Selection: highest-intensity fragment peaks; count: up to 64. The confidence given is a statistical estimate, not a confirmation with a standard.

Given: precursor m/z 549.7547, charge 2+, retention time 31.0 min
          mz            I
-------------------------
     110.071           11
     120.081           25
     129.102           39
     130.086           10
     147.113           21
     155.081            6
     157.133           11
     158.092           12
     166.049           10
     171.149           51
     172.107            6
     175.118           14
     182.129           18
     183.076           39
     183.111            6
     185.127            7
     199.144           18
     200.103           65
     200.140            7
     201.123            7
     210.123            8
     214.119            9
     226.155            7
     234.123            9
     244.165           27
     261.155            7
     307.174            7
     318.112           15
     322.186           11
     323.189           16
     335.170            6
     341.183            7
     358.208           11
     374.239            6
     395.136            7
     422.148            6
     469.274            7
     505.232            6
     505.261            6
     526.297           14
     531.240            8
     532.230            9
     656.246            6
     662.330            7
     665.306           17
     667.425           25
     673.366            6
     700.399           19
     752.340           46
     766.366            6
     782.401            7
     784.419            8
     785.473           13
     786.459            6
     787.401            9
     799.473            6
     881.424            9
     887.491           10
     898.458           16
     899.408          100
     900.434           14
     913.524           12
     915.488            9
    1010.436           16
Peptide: AQFSC[Carbamidomethyl]FNPK
Confidence: very high, 99%
Chemical formula: C49H71N13O14S | Monoisotopic mass: 1097.4964 Da | Error: -1.4 ppm | Matched intensity: 47% | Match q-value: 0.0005
Marked peaks:
  147.113 y1
  244.165 y2
  358.208 y3
  665.306 y5
  752.340 y6
  899.408 y7
  200.103 b2
  129.102 y1-H2O
  130.086 y1-NH3
  226.155 y2-H2O
  341.183 y3-NH3
  1010.436 y8-NH3
  505.232 y8-H2O(2+)
  183.076 b2-NH3
  172.107 a2
  395.136 internal FSC[Carbamidomethyl]
  422.148 internal C[Carbamidomethyl]FN
  120.081 Imm-F

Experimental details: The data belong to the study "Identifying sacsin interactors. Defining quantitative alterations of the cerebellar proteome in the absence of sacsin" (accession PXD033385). The study's record names Homo sapiens and Mus musculus. Sample details: strain: C57BL/6; material: cerebellum; genotype: wild type; extract: whole tissue lysate (8 M urea); method: Orbitrap Exploris 480. Proteins were digested with trypsin. The method of fragmentation was HCD.